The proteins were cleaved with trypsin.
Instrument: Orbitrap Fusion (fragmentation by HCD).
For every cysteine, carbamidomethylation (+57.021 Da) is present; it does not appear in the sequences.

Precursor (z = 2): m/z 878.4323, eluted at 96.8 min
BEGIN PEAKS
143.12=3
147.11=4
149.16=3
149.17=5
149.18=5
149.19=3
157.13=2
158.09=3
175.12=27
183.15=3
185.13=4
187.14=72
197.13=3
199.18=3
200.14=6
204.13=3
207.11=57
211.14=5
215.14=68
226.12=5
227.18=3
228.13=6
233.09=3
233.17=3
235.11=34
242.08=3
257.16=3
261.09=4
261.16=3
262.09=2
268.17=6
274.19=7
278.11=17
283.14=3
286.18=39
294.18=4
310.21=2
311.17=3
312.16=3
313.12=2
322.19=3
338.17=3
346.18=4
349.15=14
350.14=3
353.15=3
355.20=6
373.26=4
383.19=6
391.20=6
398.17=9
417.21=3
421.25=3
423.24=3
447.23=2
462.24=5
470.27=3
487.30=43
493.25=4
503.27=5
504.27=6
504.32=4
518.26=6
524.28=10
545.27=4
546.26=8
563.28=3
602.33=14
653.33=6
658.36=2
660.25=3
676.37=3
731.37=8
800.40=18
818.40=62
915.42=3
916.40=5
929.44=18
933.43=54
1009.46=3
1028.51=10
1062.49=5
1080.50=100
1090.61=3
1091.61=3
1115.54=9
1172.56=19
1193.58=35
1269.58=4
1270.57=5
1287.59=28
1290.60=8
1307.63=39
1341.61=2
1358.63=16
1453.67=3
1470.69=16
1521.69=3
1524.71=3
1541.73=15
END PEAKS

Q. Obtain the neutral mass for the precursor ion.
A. It is 1754.850 Da, since (m/z − 1.00728) × 2 gives that value.

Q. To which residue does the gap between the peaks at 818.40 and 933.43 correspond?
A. The gap is 115.03, which matches aspartate (D), residue mass 115.03.

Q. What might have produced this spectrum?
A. {"TLAYNLFDSEDNVVR": 0.99}

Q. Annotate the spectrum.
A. y9+ = 1080.50 | a2+ = 187.14 | b2+ = 215.14 | y7+ = 818.40 | int. AY-CO = 207.11 | y8+ = 933.43 | y4+ = 487.30 | b3+ = 286.18 | y11+ = 1307.63 | y10+ = 1193.58 | int. AY = 235.11 | y1+ = 175.12 | y7-H2O+ = 800.40 | int. YN = 278.11 | y12+ = 1470.69 | y13+ = 1541.73 | y5+ = 602.33 | int. AYN = 349.15 | y11-NH3+ = 1290.60 | y6+ = 731.37 | b5-NH3+ = 546.26 | y2+ = 274.19 | int. NL-CO = 200.14 | b3-H2O+ = 268.17 | int. NL = 228.13 | int. YNL = 391.20 | y9-H2O+ = 1062.49 | y8-NH3+ = 916.40 | int. LAYN = 462.24 | b11+ iso1 = 1270.57 | b5-H2O+ = 545.27 | b11+ = 1269.58 | int. LA = 185.13 | y3+ = 373.26 | y2-NH3+ = 257.16 | y8-H2O+ = 915.42 | b5+ = 563.28 | y4-NH3+ = 470.27 | int. FDS = 350.14 | b6+ = 676.37 | b2-H2O+ = 197.13 | y1-NH3+ = 158.09 | y13-NH3+ = 1524.71 | int. LF = 261.16 | int. LF-CO = 233.17 | y12-NH3+ = 1453.67 | b6-H2O+ = 658.36 | int. LA-CO = 157.13